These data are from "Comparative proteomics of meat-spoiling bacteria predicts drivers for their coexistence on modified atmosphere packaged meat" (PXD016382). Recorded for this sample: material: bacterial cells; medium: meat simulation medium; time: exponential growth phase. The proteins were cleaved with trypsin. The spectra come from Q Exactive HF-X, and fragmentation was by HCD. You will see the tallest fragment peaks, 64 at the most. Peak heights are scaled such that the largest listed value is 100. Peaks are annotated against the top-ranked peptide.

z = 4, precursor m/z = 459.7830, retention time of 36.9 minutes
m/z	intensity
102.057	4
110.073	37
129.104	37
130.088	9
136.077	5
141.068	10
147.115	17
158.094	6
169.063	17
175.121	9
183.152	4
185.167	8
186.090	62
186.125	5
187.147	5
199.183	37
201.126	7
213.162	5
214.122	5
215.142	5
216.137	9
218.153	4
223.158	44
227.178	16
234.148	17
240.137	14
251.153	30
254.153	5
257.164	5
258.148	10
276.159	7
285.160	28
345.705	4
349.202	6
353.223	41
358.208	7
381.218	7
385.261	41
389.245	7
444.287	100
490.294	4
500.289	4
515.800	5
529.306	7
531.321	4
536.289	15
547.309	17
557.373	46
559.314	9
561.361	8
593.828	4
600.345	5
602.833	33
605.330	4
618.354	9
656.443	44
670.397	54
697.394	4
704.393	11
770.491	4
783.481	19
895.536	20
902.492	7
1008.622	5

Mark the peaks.
102.06 [immonium E], 129.10 [y1-H2O+], 130.09 [y1-NH3+], 147.12 [y1+], 199.18 [a2+], 227.18 [b2+], 234.15 [b4-NH3++], 258.15 [y2-H2O+], 276.16 [y2+], 349.20 [y7-H2O++], 358.21 [y7++], 389.25 [y3+], 490.29 [y4+], 529.31 [y5-H2O+], 561.36 [b10++], 600.35 [y6-H2O+], 618.35 [y6+], 697.39 [y7-H2O+]

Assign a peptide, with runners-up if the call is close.
IIEKKPEVLAPAGTLEK, 99%
Apparently also in the isolation window: HIGIDPIR (2+), giving 175.12 [y1+], 251.15 [b2+], 385.26 [y3+], 500.29 [y4+], 536.29 [b5+], 670.40 [y6+], 783.48 [y7+]